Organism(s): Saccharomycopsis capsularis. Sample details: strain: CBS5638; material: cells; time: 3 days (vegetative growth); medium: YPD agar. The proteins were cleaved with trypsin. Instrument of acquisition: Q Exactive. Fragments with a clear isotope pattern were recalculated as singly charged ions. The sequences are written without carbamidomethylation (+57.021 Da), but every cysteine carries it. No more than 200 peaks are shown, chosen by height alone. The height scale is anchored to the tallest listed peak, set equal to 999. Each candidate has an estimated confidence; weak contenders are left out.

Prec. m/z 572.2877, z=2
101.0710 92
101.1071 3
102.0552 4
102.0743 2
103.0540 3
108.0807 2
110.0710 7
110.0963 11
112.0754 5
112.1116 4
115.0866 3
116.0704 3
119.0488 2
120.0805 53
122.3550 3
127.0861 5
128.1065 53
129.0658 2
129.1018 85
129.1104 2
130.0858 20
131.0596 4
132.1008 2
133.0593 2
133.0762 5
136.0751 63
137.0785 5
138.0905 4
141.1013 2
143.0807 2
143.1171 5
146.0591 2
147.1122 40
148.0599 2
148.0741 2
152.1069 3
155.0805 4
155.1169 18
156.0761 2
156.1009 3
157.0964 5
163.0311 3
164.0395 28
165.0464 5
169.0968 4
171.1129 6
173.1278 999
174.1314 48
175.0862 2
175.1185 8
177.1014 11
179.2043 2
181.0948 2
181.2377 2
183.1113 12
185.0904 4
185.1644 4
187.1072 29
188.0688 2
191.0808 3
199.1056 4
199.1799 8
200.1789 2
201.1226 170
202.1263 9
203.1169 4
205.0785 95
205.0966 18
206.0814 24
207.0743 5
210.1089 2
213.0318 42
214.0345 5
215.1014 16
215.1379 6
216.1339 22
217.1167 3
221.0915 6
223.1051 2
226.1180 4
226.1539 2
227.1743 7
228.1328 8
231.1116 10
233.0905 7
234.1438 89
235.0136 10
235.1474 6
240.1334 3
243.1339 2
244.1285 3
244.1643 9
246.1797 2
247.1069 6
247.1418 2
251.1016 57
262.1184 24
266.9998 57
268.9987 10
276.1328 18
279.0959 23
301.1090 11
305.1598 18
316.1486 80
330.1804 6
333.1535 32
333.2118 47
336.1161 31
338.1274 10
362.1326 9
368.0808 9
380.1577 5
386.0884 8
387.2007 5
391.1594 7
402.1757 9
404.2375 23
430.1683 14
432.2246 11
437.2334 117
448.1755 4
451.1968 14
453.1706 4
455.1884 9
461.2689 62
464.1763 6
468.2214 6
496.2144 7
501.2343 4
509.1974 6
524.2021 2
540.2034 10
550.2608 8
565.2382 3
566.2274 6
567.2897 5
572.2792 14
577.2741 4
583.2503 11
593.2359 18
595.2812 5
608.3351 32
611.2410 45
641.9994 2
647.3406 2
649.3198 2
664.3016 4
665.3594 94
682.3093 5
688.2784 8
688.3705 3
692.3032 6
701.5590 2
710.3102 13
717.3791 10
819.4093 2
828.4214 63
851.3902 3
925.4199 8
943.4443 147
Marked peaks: 101.0710 is internal-GA-CO, 101.1071 is immonium K, 102.0743 is internal-GA-CO M+1, 120.0805 is immonium F, 129.0658 is internal-GA, 129.1018 is y1-H2O+, 130.0858 is y1-NH3+, 136.0751 is immonium Y, 137.0785 is immonium Y M+1, 143.1171 is internal-AV-CO, 147.1122 is y1+, 169.0968 is internal-VS-H2O, 171.1129 is internal-AV, 173.1278 is a2+, 174.1314 is a2+ M+1, 177.1014 is internal-GF-CO, 183.1113 is b2-H2O+, 187.1072 is internal-VS, 201.1226 is b2+, 202.1263 is b2+ M+1, 205.0966 is internal-GF, 215.1014 is internal-VD, 216.1339 is y2-H2O+, 217.1167 is y2-NH3+, 221.0915 is internal-YG, 228.1328 is internal-GAV, 234.1438 is y2+, 235.1474 is y2+ M+1, 251.1016 is internal-DY-CO, 262.1184 is internal-GFG, 276.1328 is internal-FGA, 279.0959 is internal-DY, 316.1486 is b3+, 333.1535 is internal-GFGA, 333.2118 is y3+, 336.1161 is internal-DYG, 461.2689 is y5+, 608.3351 is y6+, 665.3594 is y7+, 828.4214 is y8+, 943.4443 is y9+
Peptide call: TVDYGFGAVSK (confidence 99%)
Modifications: none | Molecular formula: C52H78N12O17 | Calculated mass: 1142.5608 Da | Mass error: +0.1 ppm | Explained intensity: 70% | Cleavages seen: 8 of 10 | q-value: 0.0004 | Protein match: sterol 14alpha-demethylase (DASC09_039940, A0AAV5QPJ8) | Residues: 439-449 | Measured neutral mass: 1142.561 Da | Residues the ladder does not order: T1-V2, G7-A8